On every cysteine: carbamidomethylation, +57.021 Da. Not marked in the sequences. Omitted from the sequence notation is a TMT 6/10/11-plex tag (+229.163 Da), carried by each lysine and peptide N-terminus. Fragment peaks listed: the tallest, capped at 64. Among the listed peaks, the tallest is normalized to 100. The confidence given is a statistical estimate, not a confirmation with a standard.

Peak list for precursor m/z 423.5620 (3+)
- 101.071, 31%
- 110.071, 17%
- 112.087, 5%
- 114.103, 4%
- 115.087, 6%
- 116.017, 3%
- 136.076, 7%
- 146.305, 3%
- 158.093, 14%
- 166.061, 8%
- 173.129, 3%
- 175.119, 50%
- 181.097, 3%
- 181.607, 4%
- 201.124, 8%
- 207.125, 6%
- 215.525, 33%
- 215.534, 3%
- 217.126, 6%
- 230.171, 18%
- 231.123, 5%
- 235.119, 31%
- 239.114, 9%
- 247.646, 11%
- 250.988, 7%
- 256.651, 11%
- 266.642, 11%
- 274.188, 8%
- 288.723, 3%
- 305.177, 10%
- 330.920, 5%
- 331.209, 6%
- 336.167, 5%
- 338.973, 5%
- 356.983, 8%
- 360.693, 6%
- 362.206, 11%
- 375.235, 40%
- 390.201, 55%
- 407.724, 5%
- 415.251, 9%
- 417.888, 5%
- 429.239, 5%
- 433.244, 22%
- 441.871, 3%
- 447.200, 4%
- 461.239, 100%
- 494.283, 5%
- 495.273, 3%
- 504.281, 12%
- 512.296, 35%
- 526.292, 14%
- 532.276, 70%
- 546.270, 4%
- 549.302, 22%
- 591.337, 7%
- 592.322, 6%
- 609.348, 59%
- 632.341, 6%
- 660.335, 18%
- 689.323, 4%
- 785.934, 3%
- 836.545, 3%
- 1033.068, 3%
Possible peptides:
- CAAQPHTVR (confidence 99%)
Error: -1.3 ppm; Intensity explained: 77%; Protein: S1 RNA-binding domain-containing protein 1 (SRBD1, Q8N5C6); Residues: 120-128; Observed mass: 1267.664 Da; Residues whose order the peaks leave open: none
Assigned peaks: 461.239 is b2+, 532.276 is b3+, 609.348 is y5+, 390.201 is b1+, 175.119 is y1+, 375.235 is y3+, 512.296 is y4+, 235.119 is int PH, 101.071 is immonium Q, 433.244 is a2+, 660.335 is b4+, 230.171 is tag ion, 110.071 is immonium H, 158.093 is y1-NH3+, 504.281 is a3+, 362.206 is a1+, 247.646 is y4-H2O++, 256.651 is y4++, 305.177 is y5++, 239.114 is int HT, 274.188 is y2+, 201.124 is int TV, 591.337 is y5-H2O+, 632.341 is a4+, 360.693 is y6-NH3++, 592.322 is y5-NH3+, 207.125 is int PH-CO, 112.087 is immonium R-NH3, 494.283 is y4-H2O+, 336.167 is int PHT, 417.888 is precursor-NH3+++, 173.129 is int TV-CO, 495.273 is y4-NH3+

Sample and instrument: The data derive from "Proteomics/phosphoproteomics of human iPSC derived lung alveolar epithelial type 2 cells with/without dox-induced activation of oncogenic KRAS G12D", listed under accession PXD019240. The sample was obtained from Homo sapiens. Sample details: strain: iPSC line with NKX2-1 GFP and SFTPC tdTomato reporters; material: iPSC-derived alveolar epithelial type 2 cells; genotype: doxycycline-inducible KRAS G12D in AAVS1; extract: whole proteome; tmt mix: doxycycline vs vehicle. Digestion enzyme: trypsin. The instrument in this experiment was Q Exactive HF-X. Multiply charged fragments may be listed at their singly charged m/z, since the data were charge-deconvoluted.